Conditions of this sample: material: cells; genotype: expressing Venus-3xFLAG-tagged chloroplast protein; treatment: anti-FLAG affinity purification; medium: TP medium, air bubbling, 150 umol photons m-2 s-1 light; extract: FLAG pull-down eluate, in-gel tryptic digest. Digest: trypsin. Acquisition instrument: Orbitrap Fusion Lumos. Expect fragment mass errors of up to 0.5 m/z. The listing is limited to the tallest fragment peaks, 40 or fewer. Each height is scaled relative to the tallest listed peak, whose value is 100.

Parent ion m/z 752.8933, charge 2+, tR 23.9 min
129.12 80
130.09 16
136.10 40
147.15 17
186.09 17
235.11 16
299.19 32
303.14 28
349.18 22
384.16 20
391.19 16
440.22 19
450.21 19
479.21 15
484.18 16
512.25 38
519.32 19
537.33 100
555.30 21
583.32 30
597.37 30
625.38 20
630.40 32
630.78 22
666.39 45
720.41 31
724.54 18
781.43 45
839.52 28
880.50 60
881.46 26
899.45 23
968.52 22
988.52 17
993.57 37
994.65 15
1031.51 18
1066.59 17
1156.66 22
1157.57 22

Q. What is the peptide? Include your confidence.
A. KGYYIVDEPHGVK
Confidence in the match: 0.99
Close rivals: none found

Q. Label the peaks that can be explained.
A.
147.15,y1
303.14,y3
440.22,y4
537.33,y5
666.39,y6
781.43,y7
391.19,y7++
880.50,y8
993.57,y9
1156.66,y10
186.09,b2
349.18,b3
512.25,b4
625.38,b5
724.54,b6
839.52,b7
968.52,b8
630.40,b11++
129.12,y1-H2O
519.32,y5-H2O
597.37,a5
136.10,Imm-Y
881.46,y8 iso1
994.65,y9 iso1